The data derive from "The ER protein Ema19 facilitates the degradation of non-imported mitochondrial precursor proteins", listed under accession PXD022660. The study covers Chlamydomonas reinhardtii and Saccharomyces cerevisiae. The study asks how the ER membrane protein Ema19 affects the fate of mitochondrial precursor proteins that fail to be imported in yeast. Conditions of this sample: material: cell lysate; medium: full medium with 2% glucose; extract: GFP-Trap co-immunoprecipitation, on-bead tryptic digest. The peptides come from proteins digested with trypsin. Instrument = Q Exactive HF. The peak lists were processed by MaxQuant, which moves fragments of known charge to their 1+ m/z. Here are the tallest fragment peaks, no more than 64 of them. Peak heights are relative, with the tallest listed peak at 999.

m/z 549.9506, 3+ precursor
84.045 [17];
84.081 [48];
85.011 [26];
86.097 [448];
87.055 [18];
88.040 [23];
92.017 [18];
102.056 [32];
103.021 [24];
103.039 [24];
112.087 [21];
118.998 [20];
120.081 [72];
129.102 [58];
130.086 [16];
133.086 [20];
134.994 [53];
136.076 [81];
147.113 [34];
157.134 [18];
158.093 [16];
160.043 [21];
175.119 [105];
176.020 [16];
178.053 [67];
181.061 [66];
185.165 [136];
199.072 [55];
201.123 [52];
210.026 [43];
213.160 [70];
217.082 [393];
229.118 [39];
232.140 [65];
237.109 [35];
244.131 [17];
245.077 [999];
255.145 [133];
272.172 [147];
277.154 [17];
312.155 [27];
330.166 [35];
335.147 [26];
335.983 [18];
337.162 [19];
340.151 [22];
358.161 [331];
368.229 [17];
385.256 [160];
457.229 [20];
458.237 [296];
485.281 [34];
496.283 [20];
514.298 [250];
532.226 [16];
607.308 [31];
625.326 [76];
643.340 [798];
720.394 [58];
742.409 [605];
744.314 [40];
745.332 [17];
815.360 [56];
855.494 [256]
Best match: DKSIYLLAGNDPEGR
Confidence in the match: very high
Also possible: n/a
Modifications: none | Calculated monoisotopic mass: 1646.8264 Da | From protein: Alanine--tRNA ligase, mitochondrial (ALA1, P40825) | Protein positions: 902-916 | Neutral mass: 1646.830 Da
Fragment assignments: E-H2O immonium = 84.045 | K-NH3 immonium = 84.081 | L/I immonium = 86.097 | N immonium = 87.055 | a1 = 88.040 | E immonium = 102.056 | R-NH3 immonium = 112.087 | Y immonium = 136.076 | y1-NH3 = 158.093 | y1 = 175.119 | y2 = 232.140 | b2 = 244.131 | y4 = 458.237 | b5 = 607.308 | b6 = 720.394 | y8 = 815.360